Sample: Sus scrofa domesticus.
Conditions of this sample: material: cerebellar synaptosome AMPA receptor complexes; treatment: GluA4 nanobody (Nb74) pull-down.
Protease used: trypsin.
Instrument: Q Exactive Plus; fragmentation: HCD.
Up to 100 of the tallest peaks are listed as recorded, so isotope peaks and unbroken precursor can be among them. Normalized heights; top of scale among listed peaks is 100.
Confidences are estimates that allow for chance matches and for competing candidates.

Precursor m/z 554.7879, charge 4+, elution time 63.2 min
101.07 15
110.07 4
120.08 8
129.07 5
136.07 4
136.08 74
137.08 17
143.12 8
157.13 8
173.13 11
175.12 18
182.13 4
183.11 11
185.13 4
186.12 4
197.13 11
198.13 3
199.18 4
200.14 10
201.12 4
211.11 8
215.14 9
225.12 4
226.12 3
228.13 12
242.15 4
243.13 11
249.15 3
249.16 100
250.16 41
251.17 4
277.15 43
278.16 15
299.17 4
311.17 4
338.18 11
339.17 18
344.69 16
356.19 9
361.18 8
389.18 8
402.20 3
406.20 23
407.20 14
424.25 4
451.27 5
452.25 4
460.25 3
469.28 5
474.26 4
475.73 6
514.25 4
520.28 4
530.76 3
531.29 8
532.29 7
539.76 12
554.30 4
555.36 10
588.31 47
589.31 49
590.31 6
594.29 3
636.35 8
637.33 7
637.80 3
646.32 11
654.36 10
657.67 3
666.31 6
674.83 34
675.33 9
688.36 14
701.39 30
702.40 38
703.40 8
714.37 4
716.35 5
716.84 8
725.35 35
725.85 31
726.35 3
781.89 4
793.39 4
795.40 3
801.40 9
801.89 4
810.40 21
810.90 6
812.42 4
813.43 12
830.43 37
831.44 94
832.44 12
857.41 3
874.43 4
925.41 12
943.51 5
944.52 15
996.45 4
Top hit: QVQIQGLTGNVQFDHYGRR (99%)
Modifications: none
Elemental formula: C96H150N32O29
Monoisotopic mass: 2215.1246 Da
Precursor error: -1.0 ppm
Cleavages seen: 13 of 18
Measured neutral mass: 2215.122 Da
Residues whose order the peaks leave open: Q1-V2, N10-V11, H15-R18
Fragment ions: 101.07 (a1), 110.07 (immonium H), 120.08 (immonium F), 136.08 (immonium Y), 137.08 (immonium Y M+1), 175.12 (y1), 200.14 (a2), 211.11 (b2-NH3), 228.13 (b2), 299.17 (IQG internal), 338.18 (b3-H2O), 339.17 (b3-NH3), 344.69 (y5++), 356.19 (b3), 402.20 (y6++), 451.27 (b4-H2O), 452.25 (b4-NH3), 469.28 (b4), 475.73 (y7++), 514.25 (HYGR internal), 530.76 (y8-H2O++), 539.76 (y8++), 636.35 (b6-H2O), 637.33 (b6-NH3), 637.80 (y10-NH3++), 646.32 (y10++), 654.36 (b6), 666.31 (y11-NH3++), 674.83 (y11++), 675.33 (y11++ M+1), 688.36 (y5), 716.35 (y12-H2O++), 716.84 (y12-NH3++), 725.35 (y12++), 725.85 (y12++ M+1), 726.35 (y12++ M+2), 781.89 (y13++), 801.40 (y14-H2O++), 810.40 (y14++), 810.90 (y14++ M+1), 874.43 (y15++)